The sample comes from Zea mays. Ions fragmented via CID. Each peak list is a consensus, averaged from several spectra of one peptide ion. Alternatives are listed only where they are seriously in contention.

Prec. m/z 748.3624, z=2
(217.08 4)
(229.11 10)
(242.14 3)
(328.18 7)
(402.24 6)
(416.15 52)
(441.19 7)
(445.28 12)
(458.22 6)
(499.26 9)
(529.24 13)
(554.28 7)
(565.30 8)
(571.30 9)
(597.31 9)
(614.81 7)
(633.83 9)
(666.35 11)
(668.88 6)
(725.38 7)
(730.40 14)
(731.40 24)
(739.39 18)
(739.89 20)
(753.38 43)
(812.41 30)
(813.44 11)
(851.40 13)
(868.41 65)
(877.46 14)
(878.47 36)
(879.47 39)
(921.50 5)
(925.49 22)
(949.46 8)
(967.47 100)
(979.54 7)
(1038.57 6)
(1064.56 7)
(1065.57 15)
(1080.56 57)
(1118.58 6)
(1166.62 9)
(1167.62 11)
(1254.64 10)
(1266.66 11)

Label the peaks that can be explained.
m/z 328.18: internal-IVD
m/z 402.24: y3
m/z 416.15: b3
m/z 529.24: b4
m/z 565.30: y4
m/z 633.83: y10(2+)
m/z 666.35: y5
m/z 753.38: y6
m/z 851.40: y7-NH3
m/z 868.41: y7
m/z 949.46: y8-H2O
m/z 967.47: y8
m/z 1080.56: y9
m/z 1266.66: y10

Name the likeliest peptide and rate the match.
NDWIVDSTYNLR
Confidence in the match: secure, 99%

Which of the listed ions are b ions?
b3 and b4.